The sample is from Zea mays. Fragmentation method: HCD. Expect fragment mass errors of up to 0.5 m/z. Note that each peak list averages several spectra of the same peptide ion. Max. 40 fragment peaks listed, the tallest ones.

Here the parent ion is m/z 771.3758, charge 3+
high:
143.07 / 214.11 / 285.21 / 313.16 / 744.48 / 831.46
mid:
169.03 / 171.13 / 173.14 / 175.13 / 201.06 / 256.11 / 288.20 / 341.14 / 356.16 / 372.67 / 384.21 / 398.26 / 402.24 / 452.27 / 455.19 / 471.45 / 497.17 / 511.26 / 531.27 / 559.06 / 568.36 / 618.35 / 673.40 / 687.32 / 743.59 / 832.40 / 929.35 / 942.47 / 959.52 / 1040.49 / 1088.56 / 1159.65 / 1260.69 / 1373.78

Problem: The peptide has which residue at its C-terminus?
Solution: Residue: arginine (R).

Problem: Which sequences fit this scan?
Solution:
#1 AAAVAALSSVLTAEQSGS[Phospho]SENLR (90%)
#2 AAAVAALSSVLTAEQSGSS[Phospho]ENLR (5%)

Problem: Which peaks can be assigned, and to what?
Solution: 831.46 y8-H3PO4, 214.11 b3, 143.07 b2, 313.16 b4, 175.13 y1, 959.52 y9-H3PO4, 929.35 y8, 384.21 b5, 1088.56 y10-H3PO4, 618.35 y5, 832.40 y8-H3PO4 M+1, 455.19 b6, 568.36 b7, 288.20 y2, 687.32 y6-H3PO4, 1040.49 y9-NH3, 372.67 y7-H3PO4(2+), 531.27 y4, 402.24 y3

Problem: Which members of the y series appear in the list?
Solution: y1, y2, y3, y4, y5 and y8.

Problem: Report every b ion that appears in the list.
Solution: b2, b3, b4, b5, b6 and b7.